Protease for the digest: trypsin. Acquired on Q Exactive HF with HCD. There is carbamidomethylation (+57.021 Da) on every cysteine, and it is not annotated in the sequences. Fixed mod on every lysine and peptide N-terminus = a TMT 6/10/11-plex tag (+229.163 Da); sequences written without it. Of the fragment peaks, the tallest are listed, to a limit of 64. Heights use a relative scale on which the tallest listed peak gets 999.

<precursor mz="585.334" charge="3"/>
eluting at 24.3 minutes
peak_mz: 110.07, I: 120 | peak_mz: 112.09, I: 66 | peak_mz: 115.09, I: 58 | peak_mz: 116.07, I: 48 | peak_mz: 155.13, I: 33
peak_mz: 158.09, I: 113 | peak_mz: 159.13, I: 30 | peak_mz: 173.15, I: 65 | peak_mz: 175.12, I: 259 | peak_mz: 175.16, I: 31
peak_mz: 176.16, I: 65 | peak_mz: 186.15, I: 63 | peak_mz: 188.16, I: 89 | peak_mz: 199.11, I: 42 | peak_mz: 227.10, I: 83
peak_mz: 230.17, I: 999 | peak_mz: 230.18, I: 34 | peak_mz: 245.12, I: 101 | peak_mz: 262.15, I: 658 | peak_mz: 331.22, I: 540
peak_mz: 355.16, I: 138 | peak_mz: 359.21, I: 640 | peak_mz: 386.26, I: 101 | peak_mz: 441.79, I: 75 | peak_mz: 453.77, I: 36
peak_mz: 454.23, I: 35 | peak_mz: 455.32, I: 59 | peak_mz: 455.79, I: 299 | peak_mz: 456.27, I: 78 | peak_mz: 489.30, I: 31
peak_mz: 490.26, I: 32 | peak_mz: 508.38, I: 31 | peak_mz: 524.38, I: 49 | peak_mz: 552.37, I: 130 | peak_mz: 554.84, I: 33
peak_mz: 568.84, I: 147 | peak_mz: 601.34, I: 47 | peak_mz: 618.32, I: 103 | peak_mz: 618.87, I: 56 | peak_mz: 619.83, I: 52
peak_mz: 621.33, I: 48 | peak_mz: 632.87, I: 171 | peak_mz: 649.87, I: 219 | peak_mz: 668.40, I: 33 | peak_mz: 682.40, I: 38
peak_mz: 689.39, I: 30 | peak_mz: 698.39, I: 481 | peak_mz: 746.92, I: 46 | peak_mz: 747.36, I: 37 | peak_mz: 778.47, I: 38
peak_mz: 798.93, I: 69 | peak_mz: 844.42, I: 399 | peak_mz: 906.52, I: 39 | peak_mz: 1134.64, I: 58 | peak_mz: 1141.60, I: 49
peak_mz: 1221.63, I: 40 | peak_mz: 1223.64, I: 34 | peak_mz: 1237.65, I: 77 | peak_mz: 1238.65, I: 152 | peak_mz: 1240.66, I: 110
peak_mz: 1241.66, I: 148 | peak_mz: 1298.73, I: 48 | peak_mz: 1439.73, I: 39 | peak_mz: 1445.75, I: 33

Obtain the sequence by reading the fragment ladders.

The precursor is at m/z 585.334, its charge is 3+, and its neutral mass is 1752.980 Da.

For the y series, read from the C-terminus and start from water plus a proton (19.018):
y1 175.12: +156.10 = R
y2 262.15: +87.03 = S
y4 490.26: +228.11 = a mass that would fit D + L/I, or E + V, or M + P
y5 618.32: +128.06 = Q
y6 747.36: +129.04 = E
y7 844.42: +97.06 = P
y9 1298.73: +454.31 = a mass that would fit K(+229.16) + P
MH+ exceeds the last y ion by 455.26, corresponding to a mass that would fit E + P, after taking off the terminal +229.16

Reading the b ions from the N-terminus, with a proton (1.007) as the start:
b1 359.21: +358.20 = E with the terminal +229.16
b2 456.27: +97.06 = P

Combined: EP[454.31]PEQ[228.11]SR. These steps give only the mass of each gap.

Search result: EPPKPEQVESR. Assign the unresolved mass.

Gap 454.31 -> PK(+229.16) (454.311)
Gap 228.11 -> VE (228.111)
The whole peptide comes to 1752.978 Da, against 1752.980 measured.

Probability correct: 0.99
Peak identities:
112.09	imm. R-NH3
158.09	y1-NH3
175.12	y1
199.11	internal PE-CO
227.10	internal PE
230.17	tag ion
245.12	y2-NH3
262.15	y2
331.22	a1
355.16	internal PEQ
359.21	b1
454.23	internal PEQV
455.32	internal PK
455.79	b4++
456.27	b2
490.26	y4
552.37	internal PPK
568.84	b6++
601.34	y8++
618.32	y5
632.87	b7++
649.87	y9++
682.40	b8++
689.39	y10-H2O++
698.39	y10++
746.92	b9++
747.36	y6
778.47	internal PPKPE
844.42	y7
906.52	internal PPKPEQ
1298.73	y9